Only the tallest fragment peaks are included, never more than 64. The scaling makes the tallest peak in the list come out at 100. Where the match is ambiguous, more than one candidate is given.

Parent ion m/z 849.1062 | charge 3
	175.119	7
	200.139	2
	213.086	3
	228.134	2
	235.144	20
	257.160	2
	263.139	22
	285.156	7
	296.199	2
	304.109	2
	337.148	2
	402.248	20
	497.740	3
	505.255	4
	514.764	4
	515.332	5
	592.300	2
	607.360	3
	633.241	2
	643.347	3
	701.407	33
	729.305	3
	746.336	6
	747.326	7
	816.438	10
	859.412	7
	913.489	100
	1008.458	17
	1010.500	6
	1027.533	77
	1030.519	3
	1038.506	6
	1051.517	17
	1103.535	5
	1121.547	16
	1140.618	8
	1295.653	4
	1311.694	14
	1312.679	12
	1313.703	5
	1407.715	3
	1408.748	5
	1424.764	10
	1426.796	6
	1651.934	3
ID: YVIN(deam)TSTNNIIGNINPDWIGGIR
Posterior probability: 0.80
Alternative assignments: YVINTSTNN(deam)IIGNINPDWIGGIR (0.10)
Positional isomers that this scan does not fully resolve.
Organism: Flavobacterium johnsoniae
Neutral mass: 2544.297 Da
Peak assignments (best match): 175.119 y_1+ | 402.248 y_4+ | 515.332 y_5+ | 701.407 y_6+ | 816.438 y_7+ | 913.489 y_8+ | 1027.533 y_9+ | 1140.618 y_10+ | 1311.694 y_12+ | 1424.764 y_13+ | 263.139 b_2+ | 592.300 b_5+ | 1008.458 b_9+ | 1121.547 b_10+ | 1010.500 y_9-NH3+ | 1103.535 b_10-H2O+ | 235.144 a_2+ | 200.139 int(NI-CO) | 213.086 int(PD) | 228.134 int(NI) | 285.156 int(IGN)

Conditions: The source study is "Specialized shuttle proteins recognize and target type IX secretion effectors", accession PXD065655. Species of origin: Flavobacterium johnsoniae. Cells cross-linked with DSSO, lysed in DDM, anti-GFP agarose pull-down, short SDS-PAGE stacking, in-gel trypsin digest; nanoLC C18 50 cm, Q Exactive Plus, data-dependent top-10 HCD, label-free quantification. The sample: strain: CJ1827 (streptomycin-resistant derivative of ATCC 17061); material: cell lysate; medium: Casitone Yeast Extract (CYE); extract: anti-GFP co-immunoprecipitation after DSSO cross-linking. Proteins were cut into peptides with trypsin. The instrument in this experiment was Q Exactive Plus. Peaks come from MaxQuant's processed lists, in which most multiply charged fragments are given as 1+.